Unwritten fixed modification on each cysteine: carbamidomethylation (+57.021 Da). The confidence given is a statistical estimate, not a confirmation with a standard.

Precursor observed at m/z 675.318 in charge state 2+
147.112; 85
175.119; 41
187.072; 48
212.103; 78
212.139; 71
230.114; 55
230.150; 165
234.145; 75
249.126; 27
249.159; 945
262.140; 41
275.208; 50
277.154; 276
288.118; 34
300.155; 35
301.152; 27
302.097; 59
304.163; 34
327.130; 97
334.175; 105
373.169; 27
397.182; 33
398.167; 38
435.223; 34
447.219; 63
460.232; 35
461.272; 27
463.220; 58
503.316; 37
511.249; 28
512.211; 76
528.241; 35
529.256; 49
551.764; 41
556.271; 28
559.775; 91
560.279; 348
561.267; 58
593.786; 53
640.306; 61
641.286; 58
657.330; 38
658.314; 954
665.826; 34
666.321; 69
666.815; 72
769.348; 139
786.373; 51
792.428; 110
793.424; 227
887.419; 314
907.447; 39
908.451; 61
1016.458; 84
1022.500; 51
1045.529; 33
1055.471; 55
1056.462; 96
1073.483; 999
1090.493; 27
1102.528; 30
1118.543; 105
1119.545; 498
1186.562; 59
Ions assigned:
147.112 → y1
262.140 → y2
447.219 → y4
561.267 → y5
658.314 → y6
786.373 → y7
887.419 → y8
1016.458 → y9
1073.483 → y10
1186.562 → y11
593.786 → y11++
277.154 → b2
334.175 → b3
463.220 → b4
373.169 → y3-NH3
640.306 → y6-H2O
641.286 → y6-NH3
769.348 → y7-NH3
1055.471 → y10-H2O
1056.462 → y10-NH3
528.241 → y10-H2O++
249.159 → a2
435.223 → a4
187.072 → internal-GE
212.103 → internal-PN
230.114 → internal-TQ
288.118 → internal-GET
300.155 → internal-LGE
397.182 → internal-QPNG
512.211 → internal-PNGQD
Match: YLGETQPNGQDK [secure]
PTMs: none; Calculated mass: 1348.6259 Da; Bond coverage: 10 of 11; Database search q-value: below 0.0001; Precursor neutral mass: 1348.621 Da; Residues whose order the peaks leave open: G9-Q10
Likely also present: TKPNDPYANLSK (2+, m/z 674.35): b2 230.150, y2 234.145, y4 461.272, b5 556.271, y7 792.428, y8 907.447, y10 1118.543

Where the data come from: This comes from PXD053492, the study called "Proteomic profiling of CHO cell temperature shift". Species of origin: Cricetulus griseus. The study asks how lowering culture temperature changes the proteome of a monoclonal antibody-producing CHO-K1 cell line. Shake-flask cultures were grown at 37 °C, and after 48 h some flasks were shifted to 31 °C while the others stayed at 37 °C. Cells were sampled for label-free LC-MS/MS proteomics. Recorded for this sample: strain: CHO-K1 (monoclonal antibody producing); material: cells; medium: SFM-II; treatment: 37 °C (no shift). Proteins were subjected to digestion with trypsin. How were the spectra acquired? On Orbitrap Eclipse, using HCD.